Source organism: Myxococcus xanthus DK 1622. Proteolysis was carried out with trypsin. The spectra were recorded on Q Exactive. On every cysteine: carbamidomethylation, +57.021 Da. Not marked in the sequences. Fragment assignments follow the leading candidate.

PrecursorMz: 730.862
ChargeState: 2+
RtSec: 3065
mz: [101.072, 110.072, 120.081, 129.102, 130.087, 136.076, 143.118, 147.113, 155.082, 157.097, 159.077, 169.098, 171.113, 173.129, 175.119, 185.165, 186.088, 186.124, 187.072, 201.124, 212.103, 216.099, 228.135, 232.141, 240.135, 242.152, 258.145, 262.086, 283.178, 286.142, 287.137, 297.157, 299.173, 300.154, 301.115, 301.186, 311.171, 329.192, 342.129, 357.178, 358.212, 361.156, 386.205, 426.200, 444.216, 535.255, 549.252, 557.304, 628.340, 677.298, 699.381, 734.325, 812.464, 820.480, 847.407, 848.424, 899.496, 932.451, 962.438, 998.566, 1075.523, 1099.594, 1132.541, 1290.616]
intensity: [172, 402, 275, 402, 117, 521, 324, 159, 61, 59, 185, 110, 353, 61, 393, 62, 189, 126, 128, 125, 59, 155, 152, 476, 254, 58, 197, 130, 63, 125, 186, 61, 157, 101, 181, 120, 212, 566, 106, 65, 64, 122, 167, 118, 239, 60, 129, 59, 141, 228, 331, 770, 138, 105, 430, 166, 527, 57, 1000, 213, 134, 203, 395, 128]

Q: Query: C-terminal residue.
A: Arginine, i.e. R.

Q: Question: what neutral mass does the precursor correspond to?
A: 1459.709 Da, i.e. (m/z − 1.00728) × 2.

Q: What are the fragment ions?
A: y1 +R = 175.119, y2 +G = 232.141, y5 +MAD = 549.252, y7 +GA = 677.298, y8 +G = 734.325, y9 +L = 847.407, y10 +D = 962.438, y11 +I = 1075.523, y12 +G = 1132.541, y14 +SA = 1290.616, b2 +VA = 171.113, b3 +S = 258.145, b5 +AG = 386.205, b3-H2O = 240.135, b4-H2O = 311.171, a2 = 143.118, a5 = 358.212, int. AS = 159.077, int. GGA = 186.088, int. AD = 187.072, int. SAG = 216.099, int. LGG = 228.135, int. AGI = 242.152, int. GID = 286.142, int. ASAG = 287.137, int. LGGA = 299.173, int. AGID = 357.178

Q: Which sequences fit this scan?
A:
- VASAGIDLGGAMADGR	99%

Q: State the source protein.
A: non-specific serine/threonine protein kinase (MXAN_0709, Q1DEE6), residues 313 to 328.

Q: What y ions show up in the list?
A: y1, y2, y5, y7, y8, y9, y10, y11, y12 and y14.